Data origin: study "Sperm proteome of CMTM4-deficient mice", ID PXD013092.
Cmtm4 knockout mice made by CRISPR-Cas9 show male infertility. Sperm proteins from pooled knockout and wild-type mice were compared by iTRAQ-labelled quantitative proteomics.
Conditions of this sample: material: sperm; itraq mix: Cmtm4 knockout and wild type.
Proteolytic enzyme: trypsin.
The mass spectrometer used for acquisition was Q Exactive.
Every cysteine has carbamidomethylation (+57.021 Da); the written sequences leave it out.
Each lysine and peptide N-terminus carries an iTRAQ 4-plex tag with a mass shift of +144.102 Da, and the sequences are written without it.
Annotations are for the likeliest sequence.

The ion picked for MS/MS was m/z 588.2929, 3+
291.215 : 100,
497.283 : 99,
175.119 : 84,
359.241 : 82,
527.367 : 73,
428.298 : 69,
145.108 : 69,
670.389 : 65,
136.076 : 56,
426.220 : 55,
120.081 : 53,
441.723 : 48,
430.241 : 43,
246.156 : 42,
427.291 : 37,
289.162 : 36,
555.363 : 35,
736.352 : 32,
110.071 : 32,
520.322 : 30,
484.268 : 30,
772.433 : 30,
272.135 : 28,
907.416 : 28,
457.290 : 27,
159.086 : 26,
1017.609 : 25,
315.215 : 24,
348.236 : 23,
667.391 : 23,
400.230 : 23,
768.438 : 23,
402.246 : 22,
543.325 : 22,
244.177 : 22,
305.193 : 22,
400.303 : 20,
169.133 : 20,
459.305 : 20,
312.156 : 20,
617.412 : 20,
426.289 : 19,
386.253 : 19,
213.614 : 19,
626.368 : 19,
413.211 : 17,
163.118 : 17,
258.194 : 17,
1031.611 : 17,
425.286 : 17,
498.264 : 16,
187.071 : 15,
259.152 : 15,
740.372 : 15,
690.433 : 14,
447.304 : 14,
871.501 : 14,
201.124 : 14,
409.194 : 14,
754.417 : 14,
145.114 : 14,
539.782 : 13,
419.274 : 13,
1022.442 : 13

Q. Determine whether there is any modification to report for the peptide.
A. No, nothing to report.

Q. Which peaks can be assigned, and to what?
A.
y1 175.119
y2 289.162
y3 426.220
y3^2 213.614
y5 736.352
y7 907.416
y8 1022.442
b1 246.156
b2 359.241
b4 555.363
b5 670.389
y2-17 272.135
y3-17 409.194
a3 428.298
a4 527.367
int(PVD) 312.156
imm. H 110.071
imm. F 120.081
imm. Y 136.076
cleaved tag 145.108

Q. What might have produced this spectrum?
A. TLPVDADGNFYHNR
Match probability: 0.99

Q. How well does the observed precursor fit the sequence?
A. The mass error is +0.7 ppm, as the calculated m/z is 588.2925.